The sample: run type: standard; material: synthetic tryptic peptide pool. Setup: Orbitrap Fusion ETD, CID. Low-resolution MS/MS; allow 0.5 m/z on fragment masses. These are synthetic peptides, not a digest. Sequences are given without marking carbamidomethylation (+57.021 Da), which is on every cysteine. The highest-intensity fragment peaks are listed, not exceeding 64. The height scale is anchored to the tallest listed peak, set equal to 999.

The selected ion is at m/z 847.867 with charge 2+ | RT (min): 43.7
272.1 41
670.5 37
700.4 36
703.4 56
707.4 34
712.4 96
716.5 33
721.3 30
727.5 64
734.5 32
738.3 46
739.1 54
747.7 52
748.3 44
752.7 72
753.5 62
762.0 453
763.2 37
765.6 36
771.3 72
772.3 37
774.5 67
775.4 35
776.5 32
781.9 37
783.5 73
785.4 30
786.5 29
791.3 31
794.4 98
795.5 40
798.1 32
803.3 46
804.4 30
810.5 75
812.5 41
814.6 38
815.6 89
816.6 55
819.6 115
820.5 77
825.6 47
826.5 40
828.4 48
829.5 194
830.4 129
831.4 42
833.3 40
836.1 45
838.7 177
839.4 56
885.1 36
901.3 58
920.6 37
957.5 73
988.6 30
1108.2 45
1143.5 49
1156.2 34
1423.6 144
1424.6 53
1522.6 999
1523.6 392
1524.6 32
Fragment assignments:
- y3, 272.1
- y7, 707.4
- y8, 794.4
- y9, 957.5
- y10, 1143.5
- b5, 738.3
- b6, 901.3
- b11, 1423.6
- b11²⁺, 712.4
- b12, 1522.6
- b12²⁺, 762.0
- parent-H2O²⁺, 838.7
- y8 isotope, 795.5
- b11 isotope, 1424.6
- b12 isotope, 1523.6
ID: DCEFWYSLHGQVPG
Match probability: 99%
Mods: only the fixed ones | Intensity explained: 52% | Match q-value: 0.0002 | Neutral mass: 1693.719 Da | Termini: one end was not made by the enzyme